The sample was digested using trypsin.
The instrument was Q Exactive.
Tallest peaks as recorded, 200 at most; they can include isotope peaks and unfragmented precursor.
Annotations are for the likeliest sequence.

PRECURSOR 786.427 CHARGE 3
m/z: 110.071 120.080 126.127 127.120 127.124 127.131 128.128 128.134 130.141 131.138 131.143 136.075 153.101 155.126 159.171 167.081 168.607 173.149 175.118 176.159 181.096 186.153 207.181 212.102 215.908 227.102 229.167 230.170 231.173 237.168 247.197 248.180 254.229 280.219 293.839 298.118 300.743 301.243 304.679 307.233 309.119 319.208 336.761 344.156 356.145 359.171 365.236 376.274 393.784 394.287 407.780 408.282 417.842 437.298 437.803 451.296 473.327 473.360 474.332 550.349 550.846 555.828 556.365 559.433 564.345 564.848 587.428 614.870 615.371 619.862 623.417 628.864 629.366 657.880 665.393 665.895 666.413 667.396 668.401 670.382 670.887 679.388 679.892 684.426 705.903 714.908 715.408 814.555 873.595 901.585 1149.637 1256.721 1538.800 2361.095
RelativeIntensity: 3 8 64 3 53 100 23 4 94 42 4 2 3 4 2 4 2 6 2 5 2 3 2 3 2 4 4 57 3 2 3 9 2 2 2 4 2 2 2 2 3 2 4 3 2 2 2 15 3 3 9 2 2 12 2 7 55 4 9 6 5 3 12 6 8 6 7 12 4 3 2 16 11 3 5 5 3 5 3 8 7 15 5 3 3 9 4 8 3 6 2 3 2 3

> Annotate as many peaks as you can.
376.274 = y(1); 473.327 = y(2); 237.168 = y(2)(2+); 587.428 = b(1); 814.555 = b(3); 407.780 = b(3)(2+); 901.585 = b(4); 451.296 = b(4)(2+); 564.345 = b(6)(2+); 1256.721 = b(7); 628.864 = b(7)(2+); 679.388 = b(8)(2+); 714.908 = b(9)(2+); 556.365 = y(3)-98; 684.426 = y(4)-98; 555.828 = b(6)-17(2+); 619.862 = b(7)-18(2+); 670.382 = b(8)-18(2+); 705.903 = b(9)-18(2+); 559.433 = a(1); 873.595 = a(4); 227.102 = int(PE); 356.145 = int(PEE); 120.080 = imm F; 230.170 = whole tag; 126.127 = reporter ion; 127.120 = reporter ion; 127.124 = reporter ion; 127.131 = reporter ion; 128.128 = reporter ion; 128.134 = reporter ion; 130.141 = reporter ion; 131.138 = reporter ion; 131.143 = reporter ion; 231.173 = whole tag isotope; 408.282 = b(3)(2+) isotope; 474.332 = y(2) isotope; 564.848 = b(6)(2+) isotope; 629.366 = b(7)(2+) isotope; 670.887 = b(8)-18(2+) isotope; 679.892 = b(8)(2+) isotope; 715.408 = b(9)(2+) isotope

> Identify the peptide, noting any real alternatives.
(+229.16)-K(+229.16)LNSPEETAFQT(+79.97)PK(+229.16) [secure, 99%]

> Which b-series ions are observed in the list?
b1, b3, b4, b6, b7, b8 and b9.

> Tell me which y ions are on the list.
y1 and y2.

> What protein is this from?
Nucleoporin NDC1 (NDC1, Q9BTX1), residues 403 to 416.

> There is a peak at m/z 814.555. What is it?
Ion b(3) is the peak at m/z 814.555: the first 3 residues (KLN), charge 1+.